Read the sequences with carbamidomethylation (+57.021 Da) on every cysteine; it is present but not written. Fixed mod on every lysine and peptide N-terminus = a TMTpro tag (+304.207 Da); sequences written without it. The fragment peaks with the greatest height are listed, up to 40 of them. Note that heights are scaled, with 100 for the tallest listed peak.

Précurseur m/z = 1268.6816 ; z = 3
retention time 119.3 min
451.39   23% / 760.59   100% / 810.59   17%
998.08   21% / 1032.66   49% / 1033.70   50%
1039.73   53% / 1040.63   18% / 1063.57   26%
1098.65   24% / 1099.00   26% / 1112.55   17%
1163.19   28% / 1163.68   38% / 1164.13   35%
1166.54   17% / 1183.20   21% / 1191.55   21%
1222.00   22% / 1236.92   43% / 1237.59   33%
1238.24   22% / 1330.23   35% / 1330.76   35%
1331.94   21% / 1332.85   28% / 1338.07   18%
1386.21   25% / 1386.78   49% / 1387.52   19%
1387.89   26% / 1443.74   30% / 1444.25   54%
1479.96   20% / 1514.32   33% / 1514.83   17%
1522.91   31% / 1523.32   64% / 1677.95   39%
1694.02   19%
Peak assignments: nothing assigned
Proposed sequence: unassigned

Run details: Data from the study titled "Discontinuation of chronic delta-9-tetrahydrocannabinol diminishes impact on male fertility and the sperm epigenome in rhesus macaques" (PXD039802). Sample source (organism): Macaca mulatta. Conditions of this sample: run type: fraction series; material: seminal fluid; mixed conditions: pre-THC, moderate THC, heavy THC and post-discontinuation samples plus pooled reference. The digest was prepared with trypsin. Instrument for these spectra: Orbitrap Fusion. MS2 resolution: low (0.5 m/z tolerance).